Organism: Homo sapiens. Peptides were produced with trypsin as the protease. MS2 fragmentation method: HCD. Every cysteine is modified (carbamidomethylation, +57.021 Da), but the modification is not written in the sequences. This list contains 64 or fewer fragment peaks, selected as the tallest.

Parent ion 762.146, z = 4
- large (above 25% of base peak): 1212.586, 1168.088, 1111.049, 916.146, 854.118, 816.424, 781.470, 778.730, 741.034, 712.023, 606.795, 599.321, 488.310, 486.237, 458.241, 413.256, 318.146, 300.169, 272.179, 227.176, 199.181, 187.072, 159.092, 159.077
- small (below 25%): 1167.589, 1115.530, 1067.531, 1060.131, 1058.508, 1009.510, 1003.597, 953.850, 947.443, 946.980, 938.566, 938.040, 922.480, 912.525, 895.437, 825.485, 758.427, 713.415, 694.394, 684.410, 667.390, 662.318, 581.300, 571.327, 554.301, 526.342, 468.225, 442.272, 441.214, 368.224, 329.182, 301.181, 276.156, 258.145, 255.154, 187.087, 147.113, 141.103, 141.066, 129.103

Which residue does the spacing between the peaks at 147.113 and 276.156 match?
gap=129.043; residue=glutamate (E); residue mass=129.043

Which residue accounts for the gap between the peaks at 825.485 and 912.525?
The two peaks differ by 87.040; this matches serine (S), residue mass 87.032.

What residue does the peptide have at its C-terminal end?
Lysine [K].

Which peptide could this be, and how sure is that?
GELWLLLSGAINEKATHPGYYEDLVEK, 0.99

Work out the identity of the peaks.
129.10 y1-H2O; 147.11 y1; 159.08 a2; 159.09 immonium W; 187.07 b2; 199.18 LL-CO internal; 227.18 LL internal; 258.15 y2-H2O; 276.16 y2; 318.15 PGY internal; 329.18 EKA internal; 413.26 LWL internal; 458.24 a4; 468.23 b4-H2O; 486.24 b4; 488.31 y4; 526.34 LWLL internal; 571.33 a5; 599.32 b5; 606.80 y10²⁺; 694.39 b6-H2O; 712.02 y19³⁺; 741.03 y20³⁺; 778.73 y21³⁺; 816.42 y22³⁺; 825.49 b7; 854.12 y23³⁺; 895.44 y7; 912.53 b8; 916.15 y24³⁺; 1058.51 y8; 1067.53 y19²⁺; 1111.05 y20²⁺; 1115.53 y9; 1167.59 y21²⁺; 1168.09 y21²⁺ M+1; 1212.59 y10

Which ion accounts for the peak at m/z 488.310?
That peak, m/z 488.310, is y4: the last 4 residues (LVEK), charge 1+.

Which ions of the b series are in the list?
b2, b4, b5, b7 and b8.

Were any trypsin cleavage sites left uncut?
missed=1; after K14.